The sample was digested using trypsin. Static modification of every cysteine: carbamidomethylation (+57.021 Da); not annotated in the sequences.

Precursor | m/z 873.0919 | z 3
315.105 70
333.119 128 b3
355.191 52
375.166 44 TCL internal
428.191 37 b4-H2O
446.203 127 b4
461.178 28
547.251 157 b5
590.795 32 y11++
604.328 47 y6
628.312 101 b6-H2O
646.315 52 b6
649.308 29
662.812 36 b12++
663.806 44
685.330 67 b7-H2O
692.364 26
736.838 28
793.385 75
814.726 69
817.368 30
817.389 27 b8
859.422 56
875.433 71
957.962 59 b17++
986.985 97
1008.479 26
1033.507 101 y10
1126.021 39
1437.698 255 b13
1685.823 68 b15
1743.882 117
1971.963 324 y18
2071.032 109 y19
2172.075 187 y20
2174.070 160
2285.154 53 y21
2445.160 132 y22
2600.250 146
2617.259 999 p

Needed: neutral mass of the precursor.
2616.254 Da, obtained as 3 × (m/z − 1.00728).

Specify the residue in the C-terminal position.
Residue: lysine (K).

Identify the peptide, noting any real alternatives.
ATCLTVGNPHCIIFTDNVSAEAVK [99%]

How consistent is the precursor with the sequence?
A theoretical m/z of 873.0965 puts the error at -5.2 ppm.

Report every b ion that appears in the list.
b3, b4, b5, b6, b8, b12, b13, b15 and b17.